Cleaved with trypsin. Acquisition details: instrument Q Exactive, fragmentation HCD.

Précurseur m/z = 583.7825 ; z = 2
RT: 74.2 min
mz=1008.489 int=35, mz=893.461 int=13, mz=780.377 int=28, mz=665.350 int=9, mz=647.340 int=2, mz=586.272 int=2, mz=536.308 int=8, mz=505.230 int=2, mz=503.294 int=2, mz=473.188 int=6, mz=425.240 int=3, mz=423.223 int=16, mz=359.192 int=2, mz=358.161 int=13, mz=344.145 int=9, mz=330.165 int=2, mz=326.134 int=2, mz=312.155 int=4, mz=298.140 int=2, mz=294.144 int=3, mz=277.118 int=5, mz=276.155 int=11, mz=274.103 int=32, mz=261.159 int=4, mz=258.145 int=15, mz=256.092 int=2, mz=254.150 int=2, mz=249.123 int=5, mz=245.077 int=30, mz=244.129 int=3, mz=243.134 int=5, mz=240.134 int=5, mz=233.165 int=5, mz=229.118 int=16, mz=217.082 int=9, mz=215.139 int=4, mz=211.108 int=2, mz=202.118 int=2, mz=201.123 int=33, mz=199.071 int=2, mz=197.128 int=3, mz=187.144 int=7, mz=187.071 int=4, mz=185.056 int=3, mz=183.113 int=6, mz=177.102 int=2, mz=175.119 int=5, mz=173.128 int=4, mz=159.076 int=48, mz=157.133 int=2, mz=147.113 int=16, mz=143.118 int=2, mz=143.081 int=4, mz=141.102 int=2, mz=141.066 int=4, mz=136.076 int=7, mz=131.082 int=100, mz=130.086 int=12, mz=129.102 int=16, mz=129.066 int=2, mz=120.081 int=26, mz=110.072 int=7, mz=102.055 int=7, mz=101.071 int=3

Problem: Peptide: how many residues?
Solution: Its length is 10 residues.

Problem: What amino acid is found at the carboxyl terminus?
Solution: K = lysine.

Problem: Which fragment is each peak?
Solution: 147.113 = y1+ +K, 276.155 = y2+ +E, 423.223 = y3+ +F, 536.308 = y4+ +L, 665.350 = y5+ +E, 780.377 = y6+ +D, 893.461 = y7+ +L, 1008.489 = y8+ +D, 159.076 = b2+ +SA, 274.103 = b3+ +D, 129.102 = y1-H2O+, 130.086 = y1-NH3+, 258.145 = y2-H2O+, 647.340 = y5-H2O+, 141.066 = b2-H2O+, 256.092 = b3-H2O+, 131.082 = a2+, 187.071 = int AD, 201.123 = int DL-CO, 215.139 = int EL-CO, 217.082 = int DE-CO, 229.118 = int DL, 233.165 = int LF-CO, 243.134 = int EL, 245.077 = int DE, 249.123 = int FE-CO, 261.159 = int LF, 277.118 = int FE, 344.145 = int DLD, 358.161 = int LDE, 473.188 = int DLDE, 505.230 = int DELF, 102.055 = Imm-E, 120.081 = Imm-F

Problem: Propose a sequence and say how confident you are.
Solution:
1. SADLDELFEK, 0.99

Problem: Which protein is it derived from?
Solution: Bm5116 (Bm1_29220, A0A0K0JHL4), residues 110 to 119.

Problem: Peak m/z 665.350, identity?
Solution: Peak m/z 665.350 -> y5+: the last 5 residues (ELFEK), charge 1+.

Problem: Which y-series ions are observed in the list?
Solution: y1, y2, y3, y4, y5, y6, y7 and y8.

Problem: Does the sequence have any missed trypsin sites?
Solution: Zero.